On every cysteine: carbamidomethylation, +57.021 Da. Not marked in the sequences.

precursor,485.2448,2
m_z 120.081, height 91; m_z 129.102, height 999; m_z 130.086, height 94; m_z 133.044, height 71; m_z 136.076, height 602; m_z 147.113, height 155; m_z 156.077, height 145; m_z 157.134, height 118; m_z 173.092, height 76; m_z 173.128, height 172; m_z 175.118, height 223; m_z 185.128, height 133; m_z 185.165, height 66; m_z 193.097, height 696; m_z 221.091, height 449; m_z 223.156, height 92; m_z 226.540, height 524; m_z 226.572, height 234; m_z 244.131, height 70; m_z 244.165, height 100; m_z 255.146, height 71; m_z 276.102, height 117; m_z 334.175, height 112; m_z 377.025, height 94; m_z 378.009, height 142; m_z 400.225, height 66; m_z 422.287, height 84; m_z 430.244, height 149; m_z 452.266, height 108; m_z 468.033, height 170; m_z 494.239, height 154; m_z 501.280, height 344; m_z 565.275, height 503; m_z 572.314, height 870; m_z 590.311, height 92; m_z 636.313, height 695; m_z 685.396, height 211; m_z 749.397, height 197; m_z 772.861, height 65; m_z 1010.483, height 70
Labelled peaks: 175.118 y1 +R, 494.239 y4 +AM[+15.9949]T, 565.275 y5 +A, 636.313 y6 +A, 749.397 y7 +I, 221.091 b2 +GY, 334.175 b3 +I, 501.280 y5-64, 572.314 y6-64, 685.396 y7-64, 193.097 a2, 136.076 Imm-Y
Putative peptide: GYIAAAM[+15.9949]TR 0.99
Formula: C41H68N12O13S; Theoretical neutral mass: 968.4750 Da; Intensity explained: 54%; Backbone bonds with an ion: 5 of 8; Precursor neutral mass: 968.475 Da; Specificity: one end was not made by the enzyme; Order not fixed by the main ion series: G1-Y2, A6-T8

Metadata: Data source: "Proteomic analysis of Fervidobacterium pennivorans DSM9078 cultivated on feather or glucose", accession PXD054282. The sample derives from Fervidobacterium pennivorans DSM 9078. Proteins were subjected to digestion with trypsin. The mass spectrometer was Orbitrap Exploris 480.